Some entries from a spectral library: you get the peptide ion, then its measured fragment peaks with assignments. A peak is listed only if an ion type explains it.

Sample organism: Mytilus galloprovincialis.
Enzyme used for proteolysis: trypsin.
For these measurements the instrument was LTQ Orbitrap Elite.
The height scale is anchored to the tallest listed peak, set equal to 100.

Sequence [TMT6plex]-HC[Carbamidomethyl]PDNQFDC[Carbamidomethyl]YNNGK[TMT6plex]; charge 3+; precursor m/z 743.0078
101.071 10 imm Q
120.081 24 imm F
133.043 19 imm C(cam)
136.076 31 imm Y
213.087 8 int PD
230.170 88 whole tag
327.130 13 int PDN
339.234 19 a1
367.229 71 b1
376.276 24 y1
433.297 47 y2
499.264 24 a2
527.260 100 b2
530.314 7 y3-NH3
547.340 39 y3
644.358 18 y4-NH3
661.383 38 y4
739.339 57 b4
824.448 16 y5
853.382 79 b5
953.445 7 a6
964.415 7 b6-NH3
981.440 27 b6
1099.500 10 y7
1243.527 7 b8
Reliability: secure, 99%